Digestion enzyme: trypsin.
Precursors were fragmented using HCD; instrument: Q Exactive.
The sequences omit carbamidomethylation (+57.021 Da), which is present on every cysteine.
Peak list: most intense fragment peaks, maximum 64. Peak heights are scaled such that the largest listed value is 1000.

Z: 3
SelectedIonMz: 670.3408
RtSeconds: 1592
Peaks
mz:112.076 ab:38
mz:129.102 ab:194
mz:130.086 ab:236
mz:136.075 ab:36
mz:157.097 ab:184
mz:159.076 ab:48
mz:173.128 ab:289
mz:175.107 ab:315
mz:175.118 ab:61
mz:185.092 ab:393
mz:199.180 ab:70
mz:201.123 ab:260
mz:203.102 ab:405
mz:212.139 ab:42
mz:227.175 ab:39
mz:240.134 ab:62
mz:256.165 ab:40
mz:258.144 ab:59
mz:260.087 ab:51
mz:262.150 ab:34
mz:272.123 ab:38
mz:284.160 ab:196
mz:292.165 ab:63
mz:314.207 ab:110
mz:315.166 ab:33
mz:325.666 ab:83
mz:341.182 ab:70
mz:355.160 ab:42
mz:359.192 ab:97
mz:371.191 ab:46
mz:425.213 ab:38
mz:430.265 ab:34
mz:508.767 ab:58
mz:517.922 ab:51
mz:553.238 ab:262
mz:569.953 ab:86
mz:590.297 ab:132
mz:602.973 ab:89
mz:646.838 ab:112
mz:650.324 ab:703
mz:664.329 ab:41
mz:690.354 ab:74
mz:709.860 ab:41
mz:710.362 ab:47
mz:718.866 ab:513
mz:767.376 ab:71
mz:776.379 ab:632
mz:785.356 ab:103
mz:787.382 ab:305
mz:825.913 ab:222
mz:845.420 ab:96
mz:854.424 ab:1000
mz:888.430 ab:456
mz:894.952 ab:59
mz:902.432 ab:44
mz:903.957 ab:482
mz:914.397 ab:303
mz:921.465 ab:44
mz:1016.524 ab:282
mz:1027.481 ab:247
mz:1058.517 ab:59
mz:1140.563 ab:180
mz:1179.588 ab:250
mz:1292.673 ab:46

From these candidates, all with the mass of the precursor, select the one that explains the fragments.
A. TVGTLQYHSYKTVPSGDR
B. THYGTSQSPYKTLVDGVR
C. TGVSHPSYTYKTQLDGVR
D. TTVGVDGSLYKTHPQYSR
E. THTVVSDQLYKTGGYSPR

Final answer: D, TTVGVDGSLYKTHPQYSR. b and y ions matched in the spectrum: 6 for A, 1 for B, 3 for C, 21 for D and 2 for E.

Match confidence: 99%
Annotation:
m/z 129.102: internal-VG-CO
m/z 136.075: immonium Y
m/z 157.097: internal-VG
m/z 173.128: internal-TV-CO
m/z 175.107: a(2)
m/z 175.118: y(1)
m/z 185.092: b(2)-H2O
m/z 201.123: internal-TV
m/z 203.102: b(2)
m/z 240.134: internal-TVG-H2O
m/z 256.165: internal-VGV
m/z 258.144: internal-TVG
m/z 260.087: internal-DGS
m/z 262.150: y(2)
m/z 272.123: internal-GVD
m/z 284.160: b(3)-H2O
m/z 292.165: internal-YK
m/z 325.666: y(5)++
m/z 341.182: b(4)-H2O
m/z 359.192: b(4)
m/z 371.191: internal-VGVD
m/z 425.213: y(3)
m/z 508.767: y(8)++
m/z 569.953: y(15)+++
m/z 590.297: y(9)++
m/z 602.973: y(16)+++
m/z 646.838: y(10)++
m/z 650.324: y(5)
m/z 664.329: prec-H2O+++
m/z 690.354: y(11)++
m/z 709.860: y(12)-H2O++
m/z 710.362: y(12)-H2O++ 13C
m/z 718.866: y(12)++
m/z 767.376: y(13)-H2O++
m/z 776.379: y(13)++
m/z 787.382: y(6)
m/z 825.913: y(14)++
m/z 845.420: y(15)-H2O++
m/z 854.424: y(15)++
m/z 888.430: y(7)
m/z 894.952: y(16)-H2O++
m/z 903.957: y(16)++
m/z 1016.524: y(8)
m/z 1179.588: y(9)
m/z 1292.673: y(10)